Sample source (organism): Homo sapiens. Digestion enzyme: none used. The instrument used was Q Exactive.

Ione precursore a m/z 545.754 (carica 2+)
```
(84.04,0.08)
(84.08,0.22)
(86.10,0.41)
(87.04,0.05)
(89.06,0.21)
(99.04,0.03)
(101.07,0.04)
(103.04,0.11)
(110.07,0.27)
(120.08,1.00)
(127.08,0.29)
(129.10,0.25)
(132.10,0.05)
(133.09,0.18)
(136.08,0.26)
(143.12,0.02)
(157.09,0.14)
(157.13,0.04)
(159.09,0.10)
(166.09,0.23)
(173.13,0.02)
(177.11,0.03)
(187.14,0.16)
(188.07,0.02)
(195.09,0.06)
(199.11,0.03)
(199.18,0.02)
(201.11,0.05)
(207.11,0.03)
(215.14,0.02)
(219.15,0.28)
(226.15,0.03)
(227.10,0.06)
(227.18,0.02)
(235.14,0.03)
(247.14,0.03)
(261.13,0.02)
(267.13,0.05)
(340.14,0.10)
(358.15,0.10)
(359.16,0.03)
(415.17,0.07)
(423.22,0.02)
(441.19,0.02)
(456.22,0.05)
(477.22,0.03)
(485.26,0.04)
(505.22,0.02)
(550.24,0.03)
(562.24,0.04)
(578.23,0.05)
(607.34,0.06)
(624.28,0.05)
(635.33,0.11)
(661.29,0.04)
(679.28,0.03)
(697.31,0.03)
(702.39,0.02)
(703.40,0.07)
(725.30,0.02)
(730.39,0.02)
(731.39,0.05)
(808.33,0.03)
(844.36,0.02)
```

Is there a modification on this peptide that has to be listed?
Modifications to report: none.

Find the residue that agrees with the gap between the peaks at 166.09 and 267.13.
For a gap of 101.04, the match is threonine (T), with residue mass 101.05.

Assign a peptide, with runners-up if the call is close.
VFGYHGYTF
Estimated confidence: confident, 98%

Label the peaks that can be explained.
* 110.07 = H immonium
* 120.08 = F immonium
* 136.08 = Y immonium
* 166.09 = y1
* 219.15 = a2
* 247.14 = b2
* 267.13 = y2
* 358.15 = int(GYH)
* 415.17 = int(GYHG)
* 505.22 = int(FGYH)
* 624.28 = y5
* 844.36 = y7

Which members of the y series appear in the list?
y1, y2, y5 and y7.

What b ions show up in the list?
b2.

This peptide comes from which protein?
SUMO-activating enzyme subunit 1 (SAE1, Q9UBE0), residues 158 to 166.